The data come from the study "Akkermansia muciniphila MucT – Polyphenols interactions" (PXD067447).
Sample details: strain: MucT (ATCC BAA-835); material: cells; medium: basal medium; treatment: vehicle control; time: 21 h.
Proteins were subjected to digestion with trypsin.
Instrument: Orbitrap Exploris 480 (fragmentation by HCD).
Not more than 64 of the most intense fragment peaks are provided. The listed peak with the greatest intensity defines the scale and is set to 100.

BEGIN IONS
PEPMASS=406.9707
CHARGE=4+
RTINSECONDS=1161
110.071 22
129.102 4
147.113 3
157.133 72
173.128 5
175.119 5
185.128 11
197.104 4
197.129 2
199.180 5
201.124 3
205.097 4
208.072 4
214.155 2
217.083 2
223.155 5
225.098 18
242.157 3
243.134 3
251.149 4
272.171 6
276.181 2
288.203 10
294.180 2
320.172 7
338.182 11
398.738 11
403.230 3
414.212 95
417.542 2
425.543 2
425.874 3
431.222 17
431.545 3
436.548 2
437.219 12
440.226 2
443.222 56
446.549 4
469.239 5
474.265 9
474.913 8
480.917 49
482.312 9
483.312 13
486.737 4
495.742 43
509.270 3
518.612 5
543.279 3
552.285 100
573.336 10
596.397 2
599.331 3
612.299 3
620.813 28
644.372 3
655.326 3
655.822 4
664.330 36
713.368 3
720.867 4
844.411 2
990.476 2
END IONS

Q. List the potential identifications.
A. AILSHLEMNSTRPR
Est. probability: 99%
Could also be: none close

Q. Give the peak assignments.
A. 110.071 (imm(H)), 157.133 (a2), 173.128 (internal LS-CO), 175.119 (y1), 185.128 (b2), 197.104 (internal SH-CO), 201.124 (internal LS), 223.155 (internal HL-CO), 225.098 (internal SH), 243.134 (internal LE), 251.149 (internal HL), 272.171 (y2), 320.172 (internal LSH-H2O), 338.182 (internal LSH), 414.212 (y10+++), 431.222 (y7++), 443.222 (y11+++), 480.917 (y12+++), 486.737 (y8-H2O++), 495.742 (y8++), 518.612 (y13+++), 543.279 (y9-H2O++), 552.285 (y9++), 599.331 (y5-NH3), 612.299 (y10-NH3++), 620.813 (y10++), 655.326 (y11-H2O++), 655.822 (y11-NH3++), 664.330 (y11++), 713.368 (y6-NH3), 720.867 (y12++), 844.411 (y7-NH3), 990.476 (y8)

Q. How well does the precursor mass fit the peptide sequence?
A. Since the calculated m/z is 406.9702, the error works out to +1.3 ppm.